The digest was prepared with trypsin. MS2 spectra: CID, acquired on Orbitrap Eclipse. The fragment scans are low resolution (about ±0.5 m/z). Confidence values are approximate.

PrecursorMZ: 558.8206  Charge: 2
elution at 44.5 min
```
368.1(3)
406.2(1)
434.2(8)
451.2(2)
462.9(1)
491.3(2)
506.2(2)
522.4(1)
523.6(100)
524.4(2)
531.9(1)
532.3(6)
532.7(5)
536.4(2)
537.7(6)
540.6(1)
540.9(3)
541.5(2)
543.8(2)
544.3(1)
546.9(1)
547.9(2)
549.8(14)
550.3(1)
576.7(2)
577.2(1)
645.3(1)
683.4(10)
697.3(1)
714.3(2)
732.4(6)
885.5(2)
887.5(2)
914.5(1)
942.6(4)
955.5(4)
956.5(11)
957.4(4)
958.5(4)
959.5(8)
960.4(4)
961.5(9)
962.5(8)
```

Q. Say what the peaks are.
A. y7 (683.4), b1 +[TMTpro]-E (434.2), b5 (732.4), b7 +PL (942.6), y3-NH3 (368.1), b5-H2O (714.3), prec-H2O++ (549.8)

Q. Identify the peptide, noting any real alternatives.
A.
1. [TMTpro]-EGPGSPLR (99%)

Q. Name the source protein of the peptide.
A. Alpha-glucosidase (KY5_2226, A0A291Q728), residues 132 to 139.

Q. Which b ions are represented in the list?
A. b1, b5 and b7.